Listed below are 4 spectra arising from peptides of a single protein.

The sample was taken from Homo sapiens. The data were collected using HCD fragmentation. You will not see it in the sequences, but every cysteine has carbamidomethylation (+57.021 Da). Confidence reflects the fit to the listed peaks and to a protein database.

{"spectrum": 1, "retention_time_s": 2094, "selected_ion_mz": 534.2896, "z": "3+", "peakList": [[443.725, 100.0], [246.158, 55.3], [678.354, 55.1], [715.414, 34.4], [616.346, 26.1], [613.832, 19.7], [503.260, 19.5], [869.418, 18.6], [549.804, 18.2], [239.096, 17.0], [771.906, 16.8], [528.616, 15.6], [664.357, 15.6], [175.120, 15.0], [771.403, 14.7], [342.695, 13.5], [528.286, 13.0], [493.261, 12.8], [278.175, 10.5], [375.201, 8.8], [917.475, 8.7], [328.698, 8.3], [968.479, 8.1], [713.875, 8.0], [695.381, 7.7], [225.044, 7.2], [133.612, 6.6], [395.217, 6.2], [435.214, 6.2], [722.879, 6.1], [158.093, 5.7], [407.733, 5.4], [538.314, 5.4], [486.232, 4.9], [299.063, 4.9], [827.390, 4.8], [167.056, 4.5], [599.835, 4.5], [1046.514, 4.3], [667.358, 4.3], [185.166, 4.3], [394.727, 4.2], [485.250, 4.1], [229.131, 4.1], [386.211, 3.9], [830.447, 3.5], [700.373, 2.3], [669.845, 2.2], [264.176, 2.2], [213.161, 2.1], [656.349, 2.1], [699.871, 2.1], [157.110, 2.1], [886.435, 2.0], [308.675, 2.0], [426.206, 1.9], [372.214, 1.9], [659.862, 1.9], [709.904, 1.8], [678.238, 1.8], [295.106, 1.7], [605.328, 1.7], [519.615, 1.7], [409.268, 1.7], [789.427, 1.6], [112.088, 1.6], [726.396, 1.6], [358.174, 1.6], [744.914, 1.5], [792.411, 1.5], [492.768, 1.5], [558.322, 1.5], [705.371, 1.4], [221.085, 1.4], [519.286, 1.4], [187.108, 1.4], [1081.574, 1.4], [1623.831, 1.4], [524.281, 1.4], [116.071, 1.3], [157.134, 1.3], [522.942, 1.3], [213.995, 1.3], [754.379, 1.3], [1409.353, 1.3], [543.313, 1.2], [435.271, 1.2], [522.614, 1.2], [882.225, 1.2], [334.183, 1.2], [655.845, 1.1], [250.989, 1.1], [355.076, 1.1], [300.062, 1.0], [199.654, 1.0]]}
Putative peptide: RRLEESDVLQEAR
Confidence: 99%
Fragment ions: imm. R-17 (112.088); b2^2+ (157.110); y1-17 (158.093); y1 (175.120); internal VL-28 (185.166); internal VL (213.161); y2-17 (229.131); y2 (246.158); b4^2+ (278.175); y5^2+ (308.675); b5-17^2+ (334.183); b5^2+ (342.695); y3-17 (358.174); y3 (375.201); b6^2+ (386.211); b3-17 (409.268); b7-17^2+ (435.214); b7^2+ (443.725); y4-18 (485.250); y4-17 (486.232); b8^2+ (493.261); y4 (503.260); parent-18^3+ (528.286); parent-17^3+ (528.616); b4-17 (538.314); b9^2+ (549.804); b10^2+ (613.832); y5 (616.346); b5-17 (667.358); b11-17^2+ (669.845); b11^2+ (678.354); b12^2+ (713.875); y6 (715.414); y12^2+ (722.879); y7 (830.447); b7-17 (869.418); y8 (917.475); b8-17 (968.479); y9 (1046.514); b9-17 (1081.574)

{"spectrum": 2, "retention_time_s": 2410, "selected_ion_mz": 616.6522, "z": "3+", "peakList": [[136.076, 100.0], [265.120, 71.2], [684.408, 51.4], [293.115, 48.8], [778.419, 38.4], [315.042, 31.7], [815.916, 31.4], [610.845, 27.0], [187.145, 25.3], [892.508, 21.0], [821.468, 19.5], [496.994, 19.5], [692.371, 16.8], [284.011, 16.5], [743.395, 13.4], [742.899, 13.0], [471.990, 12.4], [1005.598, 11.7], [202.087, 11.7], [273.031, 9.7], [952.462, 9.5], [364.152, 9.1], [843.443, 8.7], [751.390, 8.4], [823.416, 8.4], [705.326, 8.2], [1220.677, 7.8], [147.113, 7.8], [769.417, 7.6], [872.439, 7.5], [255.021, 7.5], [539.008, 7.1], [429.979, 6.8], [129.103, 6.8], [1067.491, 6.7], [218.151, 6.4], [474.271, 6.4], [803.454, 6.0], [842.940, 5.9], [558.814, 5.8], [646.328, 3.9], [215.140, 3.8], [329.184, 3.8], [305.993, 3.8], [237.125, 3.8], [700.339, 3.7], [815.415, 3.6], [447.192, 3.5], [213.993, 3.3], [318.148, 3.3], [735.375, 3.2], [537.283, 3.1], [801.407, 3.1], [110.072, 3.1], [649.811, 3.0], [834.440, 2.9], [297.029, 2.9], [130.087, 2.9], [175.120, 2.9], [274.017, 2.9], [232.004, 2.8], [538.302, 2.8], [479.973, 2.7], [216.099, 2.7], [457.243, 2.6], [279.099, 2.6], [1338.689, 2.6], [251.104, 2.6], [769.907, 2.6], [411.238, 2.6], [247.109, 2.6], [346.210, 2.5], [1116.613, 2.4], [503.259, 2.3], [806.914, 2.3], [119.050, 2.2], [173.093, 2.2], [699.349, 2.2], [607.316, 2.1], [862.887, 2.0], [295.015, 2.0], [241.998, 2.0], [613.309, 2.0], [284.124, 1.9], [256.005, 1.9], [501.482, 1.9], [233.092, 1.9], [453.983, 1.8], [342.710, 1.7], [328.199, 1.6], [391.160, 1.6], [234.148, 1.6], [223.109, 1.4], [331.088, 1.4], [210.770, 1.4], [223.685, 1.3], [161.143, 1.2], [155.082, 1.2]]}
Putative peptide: YEATYSQLAHPIQQAK
Confidence: 99%
Fragment ions: imm. H (110.072); y1-18 (129.103); y1-17 (130.087); imm. Y (136.076); y1 (147.113); internal AT-18 (155.082); internal AT (173.093); internal SQ (216.099); y2 (218.151); internal YS-28 (223.109); internal YS-18 (233.092); internal YS (251.104); a2 (265.120); b2 (293.115); y3-18 (328.199); y3-17 (329.184); y6^2+ (342.710); y3 (346.210); b3 (364.152); y7^2+ (411.238); b4-18 (447.192); y4-17 (457.243); y4 (474.271); internal PIQQA (538.302); y10-17^2+ (558.814); y11^2+ (610.845); y6 (684.408); y12^2+ (692.371); y13^2+ (742.899); y13^2+ isotope (743.395); y14-18^2+ (769.417); y14-17^2+ (769.907); y14^2+ (778.419); y7 (821.468); y15^2+ (842.940); y15^2+ isotope (843.443); y8 (892.508); y9 (1005.598); y10-17 (1116.613); y11 (1220.677)

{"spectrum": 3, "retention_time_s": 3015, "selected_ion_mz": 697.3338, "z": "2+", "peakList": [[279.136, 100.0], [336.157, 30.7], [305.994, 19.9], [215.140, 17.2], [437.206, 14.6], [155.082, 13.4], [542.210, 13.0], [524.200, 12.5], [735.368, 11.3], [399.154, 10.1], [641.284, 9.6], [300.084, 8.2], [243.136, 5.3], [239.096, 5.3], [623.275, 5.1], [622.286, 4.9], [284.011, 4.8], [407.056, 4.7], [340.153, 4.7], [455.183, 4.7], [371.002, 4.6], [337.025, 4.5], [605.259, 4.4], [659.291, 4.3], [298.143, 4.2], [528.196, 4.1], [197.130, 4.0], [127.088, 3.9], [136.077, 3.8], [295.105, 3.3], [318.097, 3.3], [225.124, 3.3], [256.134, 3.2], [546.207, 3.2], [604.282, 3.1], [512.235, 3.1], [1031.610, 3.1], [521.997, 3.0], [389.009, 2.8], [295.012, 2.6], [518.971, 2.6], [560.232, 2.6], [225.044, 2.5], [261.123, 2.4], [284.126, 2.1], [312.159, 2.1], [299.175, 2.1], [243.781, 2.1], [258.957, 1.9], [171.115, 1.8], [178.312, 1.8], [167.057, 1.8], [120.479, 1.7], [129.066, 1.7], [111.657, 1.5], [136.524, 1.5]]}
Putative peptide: EIDDSVLGQTGPY
Confidence: 99%
Fragment ions: internal GP-28 (127.088); imm. Y (136.077); internal GP (155.082); internal LG (171.115); a2 (215.140); b2-18 (225.124); b2 (243.136); y2-18 (261.123); y2 (279.136); internal LGQ (299.175); internal DDS-18 (300.084); internal DDS (318.097); y3 (336.157); b3-18 (340.153); y4 (437.206); b4-18 (455.183); b5-18 (542.210); y6-18 (604.282); y6-17 (605.259); y6 (622.286); b6-18 (641.284); b6 (659.291); y7 (735.368)

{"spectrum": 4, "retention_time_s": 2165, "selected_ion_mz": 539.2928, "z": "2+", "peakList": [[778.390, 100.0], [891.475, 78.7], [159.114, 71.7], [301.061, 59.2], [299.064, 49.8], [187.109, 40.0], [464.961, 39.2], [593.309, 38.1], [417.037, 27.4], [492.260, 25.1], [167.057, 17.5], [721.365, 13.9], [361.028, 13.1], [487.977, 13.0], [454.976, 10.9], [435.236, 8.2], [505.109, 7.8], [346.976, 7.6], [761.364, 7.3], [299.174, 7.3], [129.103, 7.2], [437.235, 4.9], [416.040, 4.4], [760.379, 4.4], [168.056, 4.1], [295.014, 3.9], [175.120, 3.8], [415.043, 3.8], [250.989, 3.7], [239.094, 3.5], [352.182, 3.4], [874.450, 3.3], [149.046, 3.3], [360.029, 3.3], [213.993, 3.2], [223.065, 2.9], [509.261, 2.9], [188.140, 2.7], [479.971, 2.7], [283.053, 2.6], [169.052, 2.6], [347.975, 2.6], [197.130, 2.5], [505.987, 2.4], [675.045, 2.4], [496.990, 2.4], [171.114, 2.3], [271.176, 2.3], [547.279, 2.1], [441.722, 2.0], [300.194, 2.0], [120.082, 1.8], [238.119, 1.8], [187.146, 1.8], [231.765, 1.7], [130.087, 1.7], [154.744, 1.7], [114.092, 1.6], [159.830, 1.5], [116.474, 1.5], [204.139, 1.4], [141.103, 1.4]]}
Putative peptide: SVLGQTGPYR
Confidence: 99%
Fragment ions: a2 (159.114); internal LG (171.114); y1 (175.120); b2 (187.109); internal LGQ (299.174); b3 (300.194); y6-18^2+ (352.182); y3 (435.236); y8-18^2+ (437.235); y4 (492.260); y5 (593.309); y6 (721.365); y7-18 (760.379); y7-17 (761.364); y7 (778.390); y8-17 (874.450); y8 (891.475)

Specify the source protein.
Mitochondrial import inner membrane translocase subunit TIM44 (TIMM44, O43615).

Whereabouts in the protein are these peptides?
RRLEESDVLQEAR (89-101), EIDDSVLGQTGPY (189-201), SVLGQTGPYR (193-202), YEATYSQLAHPIQQAK (344-359).

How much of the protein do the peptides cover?
Sequence coverage is 10% (43 of 452 residues).